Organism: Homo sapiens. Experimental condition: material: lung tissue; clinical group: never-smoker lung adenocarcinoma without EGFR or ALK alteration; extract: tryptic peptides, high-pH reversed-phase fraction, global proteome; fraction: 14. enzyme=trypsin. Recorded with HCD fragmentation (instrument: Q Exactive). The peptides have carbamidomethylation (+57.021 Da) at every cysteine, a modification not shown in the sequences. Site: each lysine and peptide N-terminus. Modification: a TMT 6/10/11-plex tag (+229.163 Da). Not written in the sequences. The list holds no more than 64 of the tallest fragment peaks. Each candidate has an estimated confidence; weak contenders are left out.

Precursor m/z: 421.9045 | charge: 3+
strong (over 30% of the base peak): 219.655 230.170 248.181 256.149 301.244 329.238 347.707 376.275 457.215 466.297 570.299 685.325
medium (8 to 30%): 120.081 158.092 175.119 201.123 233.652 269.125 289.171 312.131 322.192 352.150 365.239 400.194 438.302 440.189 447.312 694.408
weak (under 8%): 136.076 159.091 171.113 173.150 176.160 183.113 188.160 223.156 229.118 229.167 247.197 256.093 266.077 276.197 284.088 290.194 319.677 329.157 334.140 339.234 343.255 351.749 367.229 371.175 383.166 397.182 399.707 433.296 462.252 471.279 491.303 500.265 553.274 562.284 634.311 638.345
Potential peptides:
#1 VHIDIGAD[Dehydrated]GR - 85%
Modified residues: dehydration on D8
Chemical formula: C52[13C]4H91N16[15N]O16
Explained intensity: 64%
Species: Homo sapiens
Neutral mass: 1262.692 Da
What each peak is: 158.09: y1-NH3, 171.11: internal IG, 175.12: y1, 201.12: internal ID-CO, 229.12: internal ID, 230.17: cleaved tag, 233.65: b2 2+, 290.19: b3 2+, 301.24: a1, 312.13: y3-NH3, 329.16: y3, 329.24: b1, 347.71: b4 2+, 383.17: y4-NH3, 399.71: y8 2+, 400.19: y4, 438.30: a2, 440.19: y5-NH3, 457.22: y5, 466.30: b2, 553.27: y6-NH3, 570.30: y6, 685.33: y7, 694.41: b4